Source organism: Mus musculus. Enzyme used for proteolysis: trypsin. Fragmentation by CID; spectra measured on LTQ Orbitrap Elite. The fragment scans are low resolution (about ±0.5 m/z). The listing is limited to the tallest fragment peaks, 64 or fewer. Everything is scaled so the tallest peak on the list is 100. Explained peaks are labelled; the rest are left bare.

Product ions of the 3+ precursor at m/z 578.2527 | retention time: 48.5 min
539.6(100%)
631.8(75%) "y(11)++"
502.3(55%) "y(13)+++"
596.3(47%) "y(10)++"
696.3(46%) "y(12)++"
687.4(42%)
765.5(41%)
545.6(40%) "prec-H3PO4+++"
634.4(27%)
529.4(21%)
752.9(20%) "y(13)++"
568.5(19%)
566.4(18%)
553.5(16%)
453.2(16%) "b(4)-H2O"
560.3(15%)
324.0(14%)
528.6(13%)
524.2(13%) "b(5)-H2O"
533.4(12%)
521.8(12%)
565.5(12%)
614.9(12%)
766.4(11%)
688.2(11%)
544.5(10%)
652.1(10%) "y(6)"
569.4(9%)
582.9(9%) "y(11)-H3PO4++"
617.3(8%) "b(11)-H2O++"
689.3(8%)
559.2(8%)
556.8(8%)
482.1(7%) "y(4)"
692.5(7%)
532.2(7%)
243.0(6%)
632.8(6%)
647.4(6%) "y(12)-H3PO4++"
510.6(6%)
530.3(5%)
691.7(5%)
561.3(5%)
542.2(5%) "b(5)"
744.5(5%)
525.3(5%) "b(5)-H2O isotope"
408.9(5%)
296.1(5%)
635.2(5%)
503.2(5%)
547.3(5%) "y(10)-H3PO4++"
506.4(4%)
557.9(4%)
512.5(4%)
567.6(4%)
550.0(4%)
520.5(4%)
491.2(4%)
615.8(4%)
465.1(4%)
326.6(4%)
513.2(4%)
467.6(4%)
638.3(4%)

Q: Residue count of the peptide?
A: Length: 15 residues.

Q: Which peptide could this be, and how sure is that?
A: {"EVIEAS[+79.9663]DKEGLS[+79.9663]PAK": "99%"}

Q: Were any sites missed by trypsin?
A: 1, located after K8.

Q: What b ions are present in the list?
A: b5.

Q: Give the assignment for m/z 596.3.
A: The peak at m/z 596.3 comes from y(10)++, that is, the last 10 residues (SDKEGLSPAK), charge 2+.

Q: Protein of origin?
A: Serine/threonine-protein kinase PRP4 homolog (Prp4k, Q61136), residues 83 to 97 (other genes whose proteins hold it: 1).